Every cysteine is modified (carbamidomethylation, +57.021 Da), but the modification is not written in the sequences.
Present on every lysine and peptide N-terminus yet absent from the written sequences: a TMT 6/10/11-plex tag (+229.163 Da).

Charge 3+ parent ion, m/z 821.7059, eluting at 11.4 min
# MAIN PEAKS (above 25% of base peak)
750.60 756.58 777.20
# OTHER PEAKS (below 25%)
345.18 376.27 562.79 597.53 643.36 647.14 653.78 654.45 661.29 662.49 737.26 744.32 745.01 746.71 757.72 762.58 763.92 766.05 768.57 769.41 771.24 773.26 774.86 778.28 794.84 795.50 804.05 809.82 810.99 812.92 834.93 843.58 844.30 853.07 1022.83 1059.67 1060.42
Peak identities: 376.27 is y1; 661.29 is y4; 345.18 is b1; 744.32 is b6; 562.79 is b9(2+); 774.86 is b13(2+); 597.53 is b10-H3PO4(2+); 653.78 is b11-H3PO4(2+); 769.41 is b14-H3PO4(2+); 853.07 is b15-H3PO4(2+); 809.82 is b14-NH3(2+) or b14-H2O(2+); 1022.83 is y17-H2O(2+) or y17-NH3(2+); 662.49 is y4 isotope
Interpretation: DGSGTPSRHS[Phospho]LSGSS[Phospho]PGMK, probability 0.55 or DGSGTPS[Phospho]RHSLSGSS[Phospho]PGMK, probability 0.20 or DGSGT[Phospho]PSRHSLSGSS[Phospho]PGMK, probability 0.05 or DGSGTPSRHSLS[Phospho]GSS[Phospho]PGMK, probability 0.05
Positional isomers that this scan does not fully resolve.
From protein: Serine/arginine repetitive matrix protein 2 (SRRM2, Q9UQ35) | Protein's organism: Homo sapiens | Precursor neutral mass: 2462.096 Da

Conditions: The sample was obtained from Homo sapiens. The sample: strain: HEK293T; material: cells; extract: phosphopeptide enrichment (Fe-NTA); fraction: 6. Digestion enzyme: trypsin. Acquired on Orbitrap Fusion Lumos with CID. Fragment m/z values are accurate only to about 0.5.